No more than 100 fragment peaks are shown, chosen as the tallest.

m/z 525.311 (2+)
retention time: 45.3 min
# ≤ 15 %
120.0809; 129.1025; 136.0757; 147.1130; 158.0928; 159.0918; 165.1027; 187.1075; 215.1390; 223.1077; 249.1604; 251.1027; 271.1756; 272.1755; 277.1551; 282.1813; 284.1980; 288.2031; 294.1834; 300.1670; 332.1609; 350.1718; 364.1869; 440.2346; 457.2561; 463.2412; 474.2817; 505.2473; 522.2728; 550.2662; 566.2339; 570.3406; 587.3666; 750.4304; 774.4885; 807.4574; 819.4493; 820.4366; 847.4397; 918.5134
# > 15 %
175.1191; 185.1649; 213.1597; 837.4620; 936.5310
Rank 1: IVSYLWIR
Probability: 0.99
Monoisotopic mass: 1048.6070 Da; Intensity explained: 89%; Cleavages seen: 7 of 7; Precursor neutral mass: 1048.607 Da; Order not fixed by the main ion series: none
Assignments: 136.0757: imm(Y), 158.0928: y1-NH3, 159.0918: imm(W), 175.1191: y1, 185.1649: a2, 187.1075: int(VS), 213.1597: b2, 223.1077: int(SY-CO), 249.1604: int(YL-CO), 251.1027: int(SY), 271.1756: y2-NH3, 277.1551: int(YL), 282.1813: b3-H2O, 288.2031: y2, 294.1834: y4²⁺, 332.1609: int(VSY-H2O), 350.1718: int(VSY), 364.1869: int(SYL), 457.2561: y3-NH3, 474.2817: y3, 550.2662: int(SYLW), 570.3406: y4-NH3, 587.3666: y4, 750.4304: y5, 819.4493: y6-H2O, 820.4366: y6-NH3, 837.4620: y6, 918.5134: y7-H2O, 936.5310: y7

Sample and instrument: Experimental condition: run type: standard. The fragmentation method was HCD. Sample: chemically synthesised peptides.